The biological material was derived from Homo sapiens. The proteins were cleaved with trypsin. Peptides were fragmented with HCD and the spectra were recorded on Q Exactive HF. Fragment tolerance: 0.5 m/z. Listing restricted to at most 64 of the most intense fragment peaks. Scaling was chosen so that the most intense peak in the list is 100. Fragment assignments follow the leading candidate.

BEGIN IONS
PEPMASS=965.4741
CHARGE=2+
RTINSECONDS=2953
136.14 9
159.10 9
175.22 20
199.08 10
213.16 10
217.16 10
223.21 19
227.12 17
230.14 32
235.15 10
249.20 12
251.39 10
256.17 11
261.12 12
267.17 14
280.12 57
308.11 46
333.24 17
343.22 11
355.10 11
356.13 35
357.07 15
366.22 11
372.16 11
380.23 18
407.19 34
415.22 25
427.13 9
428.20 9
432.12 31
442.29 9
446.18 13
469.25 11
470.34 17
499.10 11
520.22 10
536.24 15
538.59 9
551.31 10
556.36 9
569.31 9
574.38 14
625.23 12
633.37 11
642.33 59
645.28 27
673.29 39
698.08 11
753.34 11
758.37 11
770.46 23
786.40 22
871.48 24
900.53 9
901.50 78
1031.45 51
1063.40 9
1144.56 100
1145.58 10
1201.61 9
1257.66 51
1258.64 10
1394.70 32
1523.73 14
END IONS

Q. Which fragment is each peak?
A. 175.22 [y1]; 280.12 [a2]; 308.11 [b2]; 407.19 [b3]; 415.22 [y3-NH3]; 432.12 [y3]; 536.24 [b4]; 625.23 [y5-NH3]; 642.33 [y5]; 645.28 [a5]; 673.29 [b5]; 698.08 [y11++]; 753.34 [y6-NH3 or y12-H2O++]; 758.37 [a6]; 770.46 [y6]; 786.40 [b6]; 871.48 [y7]; 1031.45 [y8]; 1144.56 [y9]; 1145.58 [y9 M+1]; 1257.66 [y10]; 1258.64 [y10 M+1]; 1394.70 [y11]; 1523.73 [y12]

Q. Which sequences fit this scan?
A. C[Carbamidomethyl]FVEHILC[Carbamidomethyl]TKPLPC[Carbamidomethyl]R (confidence 99%)

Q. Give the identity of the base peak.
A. The peak at m/z 1144.56 comes from y9, that is, the last 9 residues (LCTKPLPCR), charge 1+.